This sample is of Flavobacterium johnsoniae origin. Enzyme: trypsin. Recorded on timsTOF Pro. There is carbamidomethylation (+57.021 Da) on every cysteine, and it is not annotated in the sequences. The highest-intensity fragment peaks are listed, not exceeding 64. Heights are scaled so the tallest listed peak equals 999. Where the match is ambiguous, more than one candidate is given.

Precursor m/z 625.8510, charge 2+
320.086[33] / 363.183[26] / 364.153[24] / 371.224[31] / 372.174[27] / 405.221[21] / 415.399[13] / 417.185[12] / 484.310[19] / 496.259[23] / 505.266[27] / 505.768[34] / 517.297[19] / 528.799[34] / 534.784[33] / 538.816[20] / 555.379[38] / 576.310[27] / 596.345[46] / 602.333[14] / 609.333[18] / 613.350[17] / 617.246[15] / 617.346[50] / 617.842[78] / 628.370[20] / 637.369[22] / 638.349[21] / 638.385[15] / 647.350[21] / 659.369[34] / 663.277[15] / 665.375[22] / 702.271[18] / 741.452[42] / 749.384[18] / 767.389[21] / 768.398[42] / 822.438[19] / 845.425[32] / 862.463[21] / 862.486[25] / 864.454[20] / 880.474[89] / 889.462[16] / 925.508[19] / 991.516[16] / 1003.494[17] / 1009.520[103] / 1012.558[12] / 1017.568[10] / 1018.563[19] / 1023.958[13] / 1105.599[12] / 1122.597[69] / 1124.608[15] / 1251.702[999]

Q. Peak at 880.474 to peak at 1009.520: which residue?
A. The gap is 129.046, which matches glutamate (E), residue mass 129.043.

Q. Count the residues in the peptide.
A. 10 residues.

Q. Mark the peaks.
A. y3 (363.183), y5 (638.349), y6 (767.389), y7 (880.474), y8 (1009.520), y8(2+) (505.266), y9 (1122.597), b3 (371.224), b4 (484.310), b5 (613.350), b6 (741.452), b8 (1017.568), y6-H2O (749.384), y7-H2O (862.463), y8-H2O (991.516), y8-H2O(2+) (496.259), y9-NH3 (1105.599), precursor-NH3(2+) (617.346), int(ELE) (372.174), y8(2+)+i (505.768)

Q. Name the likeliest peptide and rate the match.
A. KIELEKFESK, probability 0.99

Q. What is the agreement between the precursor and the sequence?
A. Since the calculated m/z is 625.8532, the error works out to -3.5 ppm.

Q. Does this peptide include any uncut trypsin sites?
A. It contains 2, located after K1 and K6.